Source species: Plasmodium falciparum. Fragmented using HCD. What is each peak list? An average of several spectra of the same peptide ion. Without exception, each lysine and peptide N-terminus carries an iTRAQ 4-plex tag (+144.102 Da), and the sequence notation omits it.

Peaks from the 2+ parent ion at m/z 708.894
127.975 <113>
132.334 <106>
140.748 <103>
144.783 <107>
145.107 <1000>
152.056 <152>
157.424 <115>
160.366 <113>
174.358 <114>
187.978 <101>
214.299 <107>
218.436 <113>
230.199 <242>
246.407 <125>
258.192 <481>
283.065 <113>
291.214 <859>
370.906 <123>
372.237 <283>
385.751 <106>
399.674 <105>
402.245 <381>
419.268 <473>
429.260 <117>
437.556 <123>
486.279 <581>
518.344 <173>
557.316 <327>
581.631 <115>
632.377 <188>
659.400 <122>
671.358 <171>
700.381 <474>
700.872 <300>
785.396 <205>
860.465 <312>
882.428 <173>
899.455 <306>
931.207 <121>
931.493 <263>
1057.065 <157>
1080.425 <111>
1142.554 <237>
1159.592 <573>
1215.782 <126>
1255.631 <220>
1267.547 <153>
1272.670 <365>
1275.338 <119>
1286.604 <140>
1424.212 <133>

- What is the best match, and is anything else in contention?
  INNANNNVQK
How sure: almost certain

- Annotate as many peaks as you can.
  145.107: intact tag | 230.199: a1 | 258.192: b1 | 291.214: y1 | 372.237: b2 | 402.245: y2-NH3 | 419.268: y2 | 486.279: b3 | 518.344: y3 | 557.316: b4 | 632.377: y4 | 671.358: b5 | 700.381: prec-NH3++ | 700.872: prec-NH3++ isotope | 785.396: b6 | 860.465: y6 | 882.428: b7-NH3 | 899.455: b7 | 931.493: y7 | 1142.554: y9-NH3 | 1159.592: y9

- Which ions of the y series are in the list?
  y1, y2, y3, y4, y6, y7 and y9.

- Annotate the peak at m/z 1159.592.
  At m/z 1159.592 the ion is y9, which denotes the last 9 residues (NNANNNVQK), charge 1+.